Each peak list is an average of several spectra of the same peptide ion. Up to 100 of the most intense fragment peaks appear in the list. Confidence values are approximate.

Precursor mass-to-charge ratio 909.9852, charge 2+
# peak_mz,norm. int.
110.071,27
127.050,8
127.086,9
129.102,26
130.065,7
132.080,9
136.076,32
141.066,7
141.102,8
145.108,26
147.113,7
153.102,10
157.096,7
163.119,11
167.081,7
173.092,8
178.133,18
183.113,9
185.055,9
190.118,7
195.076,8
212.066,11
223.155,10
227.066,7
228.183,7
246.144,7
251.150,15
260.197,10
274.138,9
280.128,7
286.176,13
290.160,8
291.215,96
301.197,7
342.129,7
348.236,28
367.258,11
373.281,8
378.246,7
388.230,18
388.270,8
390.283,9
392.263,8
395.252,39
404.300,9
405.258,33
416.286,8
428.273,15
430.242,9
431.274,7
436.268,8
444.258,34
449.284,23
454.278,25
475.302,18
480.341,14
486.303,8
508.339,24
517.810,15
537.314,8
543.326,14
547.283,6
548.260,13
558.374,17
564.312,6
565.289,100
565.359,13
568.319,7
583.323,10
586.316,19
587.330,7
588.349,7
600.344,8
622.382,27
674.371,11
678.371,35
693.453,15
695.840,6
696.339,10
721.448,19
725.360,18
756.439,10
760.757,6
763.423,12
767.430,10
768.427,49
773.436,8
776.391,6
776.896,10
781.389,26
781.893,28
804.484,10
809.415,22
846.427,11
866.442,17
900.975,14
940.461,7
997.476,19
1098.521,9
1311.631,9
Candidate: [+144.1021]-LHIGGVTGMMIC[+57.0215]NK[+144.1021]
Est. probability: 0.99
Next best: n/a
Mods: an iTRAQ 4-plex tag on the N-terminus, carbamidomethylation on C12 and an iTRAQ 4-plex tag on K14
Calculated mass: 1817.9558 Da
Intensity explained: 44%
Backbone bonds with an ion: 13 of 13
Order taken from the database: none
Annotation: 110.07 [imm. H] | 145.11 [whole tag] | 291.22 [y1] | 367.26 [a2] | 388.23 [y2-NH3] | 395.25 [b2] | 405.26 [y2] | 480.34 [a3] | 508.34 [b3] | 547.28 [y3-H2O] | 548.26 [y3-NH3] | 565.29 [y3] | 565.36 [b4] | 622.38 [b5] | 678.37 [y4] | 693.45 [a6] | 721.45 [b6] | 781.39 [y13²⁺] | 781.89 [y13²⁺ 13C] | 804.48 [b7-H2O] | 809.42 [y5] | 900.98 [precursor-H2O²⁺] | 940.46 [y6] | 997.48 [y7] | 1098.52 [y8] | 1311.63 [y11]

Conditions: Taxonomy: Plasmodium falciparum. Fragmentation | HCD.